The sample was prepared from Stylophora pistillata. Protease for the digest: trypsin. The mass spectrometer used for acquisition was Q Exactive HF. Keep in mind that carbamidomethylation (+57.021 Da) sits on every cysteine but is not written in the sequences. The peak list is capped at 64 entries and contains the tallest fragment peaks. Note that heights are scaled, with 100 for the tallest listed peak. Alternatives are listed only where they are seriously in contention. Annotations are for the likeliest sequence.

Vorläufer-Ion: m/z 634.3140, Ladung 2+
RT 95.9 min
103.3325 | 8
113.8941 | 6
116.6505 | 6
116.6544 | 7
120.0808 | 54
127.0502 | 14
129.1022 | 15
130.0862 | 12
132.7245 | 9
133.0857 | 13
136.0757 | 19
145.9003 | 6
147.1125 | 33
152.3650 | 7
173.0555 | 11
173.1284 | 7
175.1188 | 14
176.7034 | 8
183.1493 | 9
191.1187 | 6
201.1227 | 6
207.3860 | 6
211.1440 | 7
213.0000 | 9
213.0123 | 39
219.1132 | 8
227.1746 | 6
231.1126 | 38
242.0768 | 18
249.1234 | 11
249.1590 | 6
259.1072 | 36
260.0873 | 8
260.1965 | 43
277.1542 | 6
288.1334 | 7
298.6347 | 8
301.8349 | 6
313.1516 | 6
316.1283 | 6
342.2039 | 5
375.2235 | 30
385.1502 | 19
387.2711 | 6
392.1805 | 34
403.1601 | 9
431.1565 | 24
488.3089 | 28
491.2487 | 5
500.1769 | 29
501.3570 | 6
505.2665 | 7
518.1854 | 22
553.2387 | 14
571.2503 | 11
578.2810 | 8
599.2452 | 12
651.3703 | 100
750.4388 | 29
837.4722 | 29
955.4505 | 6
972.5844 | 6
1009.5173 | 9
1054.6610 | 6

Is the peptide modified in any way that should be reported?
Yes; cyclisation to pyroglutamate on the N-terminus.

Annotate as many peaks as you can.
651.3703  y5
120.0808  imm(F)
260.1965  y2
231.1126  a2
259.1072  b2
392.1805  int. YLD
147.1125  y1
375.2235  y3
837.4722  y7
500.1769  b5-H2O
750.4388  y6
488.3089  y4
431.1565  b4
518.1854  b5
136.0757  imm(Y)
242.0768  int. GDS-H2O
129.1022  y1-H2O
599.2452  b6-H2O
130.0862  y1-NH3
173.0555  int. GD
403.1601  a4
1009.5173  y9
260.0873  int. GDS
288.1334  a3
505.2665  y9^2+
316.1283  b3
249.1590  int. YL-CO
277.1542  int. YL
342.2039  int. LDI
491.2487  int. VYLD

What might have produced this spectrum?
(pyro)-QFGDSVYLDIK - 0.99

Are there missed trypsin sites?
No missed sites.

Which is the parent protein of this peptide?
Protocadherin fat-like protein (M1SUQ8), residues 453 to 463; number of other genes with the same peptide: 1.

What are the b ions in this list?
b2, b3, b4 and b5.